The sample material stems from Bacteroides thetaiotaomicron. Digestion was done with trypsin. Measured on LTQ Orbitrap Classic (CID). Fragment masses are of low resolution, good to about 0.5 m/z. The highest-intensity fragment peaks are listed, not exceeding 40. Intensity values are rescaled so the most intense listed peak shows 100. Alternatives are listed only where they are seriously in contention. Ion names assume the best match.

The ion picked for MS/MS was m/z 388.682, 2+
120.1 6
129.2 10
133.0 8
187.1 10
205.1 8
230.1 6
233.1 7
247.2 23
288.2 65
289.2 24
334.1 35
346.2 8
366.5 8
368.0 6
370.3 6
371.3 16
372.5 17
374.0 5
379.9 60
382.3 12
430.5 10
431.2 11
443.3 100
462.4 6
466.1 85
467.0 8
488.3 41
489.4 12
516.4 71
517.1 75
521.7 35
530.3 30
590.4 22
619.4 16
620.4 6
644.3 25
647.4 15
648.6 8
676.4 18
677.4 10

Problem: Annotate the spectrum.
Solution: 120.1 -> immonium F, 133.0 -> y1, 187.1 -> b2, 230.1 -> y2-17, 247.2 -> y2, 334.1 -> b3, 346.2 -> y3, 379.9 -> p-18^2+, 431.2 -> b4, 443.3 -> y4, 530.3 -> b5, 590.4 -> y5, 644.3 -> b6

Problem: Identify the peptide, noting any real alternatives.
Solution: GEFPVNN, 0.98